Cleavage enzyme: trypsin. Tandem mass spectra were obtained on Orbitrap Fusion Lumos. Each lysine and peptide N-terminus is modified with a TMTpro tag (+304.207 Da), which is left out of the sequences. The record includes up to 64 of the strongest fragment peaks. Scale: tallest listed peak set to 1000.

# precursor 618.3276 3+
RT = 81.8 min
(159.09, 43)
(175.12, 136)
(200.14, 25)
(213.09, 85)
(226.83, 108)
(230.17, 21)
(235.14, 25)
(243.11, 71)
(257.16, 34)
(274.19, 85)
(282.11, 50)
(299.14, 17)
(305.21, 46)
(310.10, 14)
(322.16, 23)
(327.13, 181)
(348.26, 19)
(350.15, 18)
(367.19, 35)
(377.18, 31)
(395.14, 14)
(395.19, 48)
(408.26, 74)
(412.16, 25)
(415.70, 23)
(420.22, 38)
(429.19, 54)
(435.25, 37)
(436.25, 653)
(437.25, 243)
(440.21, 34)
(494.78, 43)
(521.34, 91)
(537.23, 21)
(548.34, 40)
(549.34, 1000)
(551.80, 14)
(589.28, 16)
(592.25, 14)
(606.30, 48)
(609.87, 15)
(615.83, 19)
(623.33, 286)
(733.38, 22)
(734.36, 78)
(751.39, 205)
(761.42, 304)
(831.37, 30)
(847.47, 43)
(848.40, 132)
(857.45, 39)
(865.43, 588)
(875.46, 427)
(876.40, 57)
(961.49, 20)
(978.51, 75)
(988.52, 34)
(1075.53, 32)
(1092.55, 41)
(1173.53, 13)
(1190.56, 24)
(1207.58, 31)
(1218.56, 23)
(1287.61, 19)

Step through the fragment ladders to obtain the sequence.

The uncharged mass of the precursor at m/z 618.3276 (3+) is 1851.961 Da.

From the C-terminus, the y series, with water plus one proton (19.018) as its origin:
y1 175.12: +156.10 = R
y2 274.19: +99.07 = V
y3 437.25: +163.06 = Y
y4 623.33: +186.08 = W
y5 751.39: +128.06 = Q
y6 865.43: +114.04 = N
y7 978.51: +113.08 = L/I
y8 1092.55: +114.04 = N
y9 1207.58: +115.03 = D
What is left from the last y ion to MH+: 645.39 = a stretch that the mass alone does not identify

b ladder, starting at 1.007 for a proton, read from the N-terminus:
b1 436.25: +435.24 = M with the terminal +304.21
b2 549.34: +113.09 = L/I
b4 761.42: +212.08 = possibly D + P
b5 875.46: +114.04 = N

Given the precursor mass, the b ion at 549.34 and the y ion at 1207.58 break bonds that are 97.06 apart: P

MLPDNINQWYVR is the matched peptide, and its calculated mass is 1851.963 Da. The ladders do not distinguish L from I.

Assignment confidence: 99%
Identified fragments:
- 549.34: b2
- 436.25: b1
- 865.43: y6
- 875.46: b5
- 761.42: b4
- 623.33: y4
- 437.25: y3
- 751.39: y5
- 327.13: int(PDN)
- 175.12: y1
- 848.40: y6-NH3
- 521.34: a2
- 213.09: int(PD)
- 274.19: y2
- 734.36: y5-NH3
- 978.51: y7
- 408.26: a1
- 243.11: int(NQ)
- 429.19: int(NQW)
- 606.30: y4-NH3
- 305.21: tag ion
- 159.09: Imm-W
- 1092.55: y8
- 857.45: b5-H2O
- 420.22: y3-NH3
- 440.21: int(LPDN)
- 257.16: y2-NH3
- 1075.53: y8-NH3
- 1207.58: y9
- 1190.56: y9-NH3
- 322.16: int(WY-CO)
- 961.49: y7-NH3
- 1287.61: y10-NH3
- 350.15: int(WY)
- 592.25: int(NQWY)